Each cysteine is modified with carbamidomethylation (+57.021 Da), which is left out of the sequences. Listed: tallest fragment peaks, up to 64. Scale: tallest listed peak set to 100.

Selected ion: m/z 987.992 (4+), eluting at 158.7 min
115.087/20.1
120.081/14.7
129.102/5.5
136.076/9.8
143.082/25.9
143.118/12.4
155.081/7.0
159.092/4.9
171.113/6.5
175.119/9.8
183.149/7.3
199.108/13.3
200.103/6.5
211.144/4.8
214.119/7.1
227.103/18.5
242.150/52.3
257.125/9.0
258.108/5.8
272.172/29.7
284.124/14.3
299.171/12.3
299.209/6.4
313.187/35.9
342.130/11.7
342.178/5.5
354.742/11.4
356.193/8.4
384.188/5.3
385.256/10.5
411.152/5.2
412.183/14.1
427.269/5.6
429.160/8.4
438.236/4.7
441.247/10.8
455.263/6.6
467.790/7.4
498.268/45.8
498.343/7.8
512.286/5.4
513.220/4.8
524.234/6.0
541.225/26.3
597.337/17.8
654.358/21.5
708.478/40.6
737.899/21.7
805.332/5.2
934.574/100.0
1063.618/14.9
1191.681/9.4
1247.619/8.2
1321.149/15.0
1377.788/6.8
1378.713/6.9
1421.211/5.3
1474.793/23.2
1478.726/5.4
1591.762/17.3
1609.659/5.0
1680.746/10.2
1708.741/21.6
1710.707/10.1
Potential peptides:
1. (+43.01)-VVAQGVGIPEDSIFTMADRGECVPGEQEPEPILIPR (prob. 0.90)
Molecular formula: C171H274N46O57S2
Calculated monoisotopic mass: 3947.9397 Da
Share of listed intensity explained: 85%
Bond coverage: 21 of 35
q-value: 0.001
Measured neutral mass: 3947.939 Da
Peaks accounted for: 115.087 -> a1, 120.081 -> immonium F, 143.082 -> b1, 143.118 -> int(VA-CO), 155.081 -> int(PG), 171.113 -> int(VA), 175.119 -> y1, 183.149 -> int(IP-CO), 199.108 -> int(PE-CO), 200.103 -> int(AQ), 211.144 -> int(IP), 214.119 -> int(GVG), 227.103 -> int(PE), 242.150 -> b2, 257.125 -> int(AQG), 258.108 -> int(EQ), 272.172 -> y2, 284.124 -> int(PGE), 299.171 -> int(VAQ), 313.187 -> b3, 342.130 -> int(PED), 342.178 -> int(QGVG), 354.742 -> y6^2, 356.193 -> int(VAQG), 385.256 -> y3, 412.183 -> int(PGEQ), 429.160 -> int(PEDS), 441.247 -> b4, 467.790 -> y8^2, 498.268 -> b5, 498.343 -> y4, 541.225 -> int(PGEQE), 597.337 -> b6, 654.358 -> b7, 708.478 -> y6, 737.899 -> y13^2, 934.574 -> y8, 1063.618 -> y9, 1191.681 -> y10, 1247.619 -> y22^2, 1321.149 -> y23^2, 1421.211 -> y25^2, 1474.793 -> y13, 1478.726 -> y26^2, 1591.762 -> y28^2

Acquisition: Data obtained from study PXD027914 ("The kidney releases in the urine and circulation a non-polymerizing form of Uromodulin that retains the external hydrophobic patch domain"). The biological material was derived from Homo sapiens. Recorded for this sample: material: urine; method: Orbitrap Exploris 480, FAIMS 3 compensation voltages, 180 min gradient. Proteins were subjected to digestion with trypsin. Fragmentation method: HCD.